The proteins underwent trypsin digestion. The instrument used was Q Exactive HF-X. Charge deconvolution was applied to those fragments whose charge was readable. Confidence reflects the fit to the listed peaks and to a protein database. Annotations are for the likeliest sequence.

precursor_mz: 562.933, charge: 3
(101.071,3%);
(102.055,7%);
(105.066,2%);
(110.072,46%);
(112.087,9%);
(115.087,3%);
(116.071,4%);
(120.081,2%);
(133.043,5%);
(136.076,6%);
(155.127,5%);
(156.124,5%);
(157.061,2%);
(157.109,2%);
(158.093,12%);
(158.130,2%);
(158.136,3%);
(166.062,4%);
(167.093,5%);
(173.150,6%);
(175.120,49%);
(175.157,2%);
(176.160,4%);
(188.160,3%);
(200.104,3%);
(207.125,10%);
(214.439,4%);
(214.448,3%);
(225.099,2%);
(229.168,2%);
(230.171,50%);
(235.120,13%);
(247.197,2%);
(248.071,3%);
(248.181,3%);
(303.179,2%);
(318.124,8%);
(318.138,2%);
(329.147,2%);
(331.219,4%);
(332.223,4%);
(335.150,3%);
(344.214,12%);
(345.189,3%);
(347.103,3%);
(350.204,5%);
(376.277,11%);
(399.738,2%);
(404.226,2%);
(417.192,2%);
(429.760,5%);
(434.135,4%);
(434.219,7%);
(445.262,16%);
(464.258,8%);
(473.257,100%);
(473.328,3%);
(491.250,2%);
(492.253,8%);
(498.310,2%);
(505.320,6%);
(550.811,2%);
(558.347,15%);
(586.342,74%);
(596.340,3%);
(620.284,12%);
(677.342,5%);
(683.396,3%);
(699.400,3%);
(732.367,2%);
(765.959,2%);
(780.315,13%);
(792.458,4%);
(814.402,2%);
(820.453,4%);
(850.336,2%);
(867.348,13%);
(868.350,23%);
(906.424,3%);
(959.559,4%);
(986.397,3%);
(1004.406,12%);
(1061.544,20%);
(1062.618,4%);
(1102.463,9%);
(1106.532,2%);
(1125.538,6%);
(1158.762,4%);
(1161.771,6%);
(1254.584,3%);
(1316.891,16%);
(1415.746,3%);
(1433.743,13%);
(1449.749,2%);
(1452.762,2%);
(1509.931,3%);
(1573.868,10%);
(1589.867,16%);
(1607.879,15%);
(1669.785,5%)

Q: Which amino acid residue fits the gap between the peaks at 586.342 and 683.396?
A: The separation is 97.054, consistent with proline (P) at residue mass 97.053.

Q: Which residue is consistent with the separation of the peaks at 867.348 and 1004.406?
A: The gap is 137.058, which matches histidine (H), residue mass 137.059.

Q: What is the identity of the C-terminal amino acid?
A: That is arginine (R).

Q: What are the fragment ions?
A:
175.12	y1
335.15	y2
434.22	y3
620.28	y5
780.32	y6
867.35	y7
1004.41	y8
344.21	b1
473.26	b2
586.34	b3
683.40	b4
820.45	b5
157.11	y1-H2O
158.09	y1-NH3
318.12	y2-NH3
417.19	y3-NH3
986.40	y8-H2O
1106.53	b8-H2O
445.26	a2
558.35	a3
792.46	a5
207.13	internal-PH-CO
225.10	internal-HS
235.12	internal-PH
248.07	internal-SC(cam)
347.10	internal-C(cam)GE
434.14	internal-SC(cam)GE
102.06	immonium E
110.07	immonium H
112.09	immonium R-NH3
133.04	immonium C(cam)
230.17	intact tag

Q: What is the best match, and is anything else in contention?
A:
1. (tmt)-NEIPHSC(cam)GEVC(cam)R (99%)